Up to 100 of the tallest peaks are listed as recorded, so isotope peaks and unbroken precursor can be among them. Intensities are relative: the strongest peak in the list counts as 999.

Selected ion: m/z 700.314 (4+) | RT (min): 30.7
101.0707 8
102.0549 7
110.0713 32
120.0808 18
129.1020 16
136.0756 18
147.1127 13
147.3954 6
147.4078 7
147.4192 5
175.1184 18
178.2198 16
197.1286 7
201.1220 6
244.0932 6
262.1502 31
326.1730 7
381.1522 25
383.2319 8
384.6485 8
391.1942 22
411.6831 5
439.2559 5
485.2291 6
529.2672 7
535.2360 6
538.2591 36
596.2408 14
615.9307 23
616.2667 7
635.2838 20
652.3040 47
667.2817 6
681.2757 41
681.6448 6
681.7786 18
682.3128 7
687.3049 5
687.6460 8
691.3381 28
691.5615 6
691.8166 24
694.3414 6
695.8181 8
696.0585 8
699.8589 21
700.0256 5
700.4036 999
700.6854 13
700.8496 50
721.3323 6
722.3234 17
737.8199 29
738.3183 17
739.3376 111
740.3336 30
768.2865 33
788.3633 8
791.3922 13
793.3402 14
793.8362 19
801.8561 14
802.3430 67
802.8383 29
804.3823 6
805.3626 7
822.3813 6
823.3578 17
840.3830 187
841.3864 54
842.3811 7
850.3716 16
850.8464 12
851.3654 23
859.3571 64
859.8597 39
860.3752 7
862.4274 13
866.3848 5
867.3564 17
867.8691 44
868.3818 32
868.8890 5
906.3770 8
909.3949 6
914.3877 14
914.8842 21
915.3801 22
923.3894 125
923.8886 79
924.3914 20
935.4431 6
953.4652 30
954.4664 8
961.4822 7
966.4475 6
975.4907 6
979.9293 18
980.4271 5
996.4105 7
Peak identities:
- 175.12: y1 +R
- 262.15: y2 +S
- 391.19: y3 +E
- 538.26: y4 +F
- 652.30: y5 +N
- 739.34: y6 +S
- 840.38: y7 +T
- 953.47: y8 +L
- 966.45: y16++
- 244.09: b2 +DQ
- 381.15: b3 +H
- 596.24: b5 +SQ
- 768.29: b7 +GD
- 384.65: b7++
- 867.36: b8 +V
- 996.41: b9 +E
- 681.28: b12++ +NNH
- 737.82: b13++ +I
- 802.34: b14++ +E
- 535.24: b14+++
- 859.36: b15++ +N
- 923.39: b16++ +Q
- 615.93: b16+++
- 979.93: b17++ +L
- 687.30: b18+++ +T
- 635.28: y5-NH3
- 721.33: y6-H2O
- 822.38: y7-H2O
- 823.36: y7-NH3
- 411.68: y7-H2O++
- 935.44: y8-H2O
- 793.34: b14-H2O++
- 793.84: b14-NH3++
- 850.85: b15-NH3++
- 914.39: b16-H2O++
- 914.88: b16-NH3++
- 695.82: precursor-H2O++++
- 696.06: precursor-NH3++++
- 485.23: int(IENQ)
- 101.07: imm. Q
- 102.05: imm. E
- 110.07: imm. H
- 120.08: imm. F
- 616.27: b16+++ M+1
- 681.78: b12++ M+1
- 687.65: b18+++ M+1
- 738.32: b13++ M+1
- 740.33: y6 M+1
- 802.84: b14++ M+1
- 841.39: y7 M+1
- 842.38: y7 M+2
- 859.86: b15++ M+1
- 860.38: b15++ M+2
- 915.38: b16-NH3++ M+1
- 923.89: b16++ M+1
- 924.39: b16++ M+2
- 954.47: y8 M+1
- 980.43: b17++ M+1
Hits:
1. DQHSQGDVENNHIENQLTSNFESR [very high, 99%]
PTMs: none; Explained intensity: 50%; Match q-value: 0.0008; Precursor neutral mass: 2797.227 Da; Residues the ladder does not order: D1-Q2, S4-Q5, G6-D7, N10-H12

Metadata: Experimental condition: run type: standard; material: synthetic tryptic peptide pool. Instrument: Orbitrap Fusion ETD, HCD. Origin: chemical peptide synthesis.